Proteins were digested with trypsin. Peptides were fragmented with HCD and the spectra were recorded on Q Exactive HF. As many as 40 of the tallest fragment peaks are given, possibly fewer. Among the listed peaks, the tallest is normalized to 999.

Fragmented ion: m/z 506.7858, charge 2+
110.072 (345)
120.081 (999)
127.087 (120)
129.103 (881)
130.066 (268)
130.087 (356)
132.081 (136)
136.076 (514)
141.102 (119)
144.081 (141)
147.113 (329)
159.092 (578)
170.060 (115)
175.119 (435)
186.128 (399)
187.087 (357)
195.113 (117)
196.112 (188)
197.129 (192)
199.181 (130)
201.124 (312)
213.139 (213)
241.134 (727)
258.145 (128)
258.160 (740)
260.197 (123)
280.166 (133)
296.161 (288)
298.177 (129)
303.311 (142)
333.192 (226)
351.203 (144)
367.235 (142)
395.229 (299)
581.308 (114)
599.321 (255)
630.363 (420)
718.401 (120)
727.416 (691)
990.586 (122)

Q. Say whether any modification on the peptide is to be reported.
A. No, none to report.

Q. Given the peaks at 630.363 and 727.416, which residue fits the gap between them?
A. The separation is 97.053, consistent with proline (P) at residue mass 97.053.

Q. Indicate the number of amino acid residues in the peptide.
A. 8 residues long.

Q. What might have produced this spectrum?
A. WVPPTVWK
Confidence: 0.98

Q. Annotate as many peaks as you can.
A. y1 = 147.113, y2 = 333.192, y5 = 630.363, y6 = 727.416, b5 = 581.308, y1-H2O = 129.103, y1-NH3 = 130.087, a2 = 258.160, PTV-H2O internal = 280.166, PPT internal = 296.161, PTV internal = 298.177, VPPT internal = 395.229, W immonium = 159.092

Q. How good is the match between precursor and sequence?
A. Taking 506.7844 as the calculated m/z, the error equals +2.8 ppm.

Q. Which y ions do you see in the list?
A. y1, y2, y5 and y6.

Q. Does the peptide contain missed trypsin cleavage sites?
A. Zero.

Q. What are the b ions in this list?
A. b5.